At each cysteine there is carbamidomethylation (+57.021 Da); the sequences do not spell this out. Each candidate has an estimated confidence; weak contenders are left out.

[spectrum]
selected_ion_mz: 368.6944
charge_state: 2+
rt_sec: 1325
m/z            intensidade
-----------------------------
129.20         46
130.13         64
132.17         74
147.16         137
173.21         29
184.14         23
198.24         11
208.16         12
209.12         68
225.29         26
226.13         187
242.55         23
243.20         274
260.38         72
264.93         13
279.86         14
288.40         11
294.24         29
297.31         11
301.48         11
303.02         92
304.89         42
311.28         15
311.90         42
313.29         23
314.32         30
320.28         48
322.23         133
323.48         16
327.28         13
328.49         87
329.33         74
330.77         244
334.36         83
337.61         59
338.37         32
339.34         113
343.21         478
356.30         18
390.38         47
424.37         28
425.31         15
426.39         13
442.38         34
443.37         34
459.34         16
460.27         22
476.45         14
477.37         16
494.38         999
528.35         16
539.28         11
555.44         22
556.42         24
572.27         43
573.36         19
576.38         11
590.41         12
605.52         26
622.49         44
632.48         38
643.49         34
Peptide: KGGSFQL
How sure: about even, 60%
Alternative assignments: other (about even, 40%)
Ion assignments: 132.17 (y1) | 260.38 (y2) | 494.38 (y4) | 243.20 (b3) | 605.52 (b6) | 225.29 (b3-H2O) | 226.13 (b3-NH3) | 313.29 (b4-NH3) | 460.27 (b5-NH3)

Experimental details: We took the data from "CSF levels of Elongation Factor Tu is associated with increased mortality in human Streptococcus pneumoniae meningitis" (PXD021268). Origin (species): Homo sapiens. Recorded for this sample: material: cerebrospinal fluid; clinical group: pneumococcal meningitis; time: hospital admission, before antibiotics. Protein digestion was performed with trypsin. The peptide ions were fragmented by CID; the mass spectrometer was LTQ Orbitrap. Fragment m/z values are accurate only to about 0.5.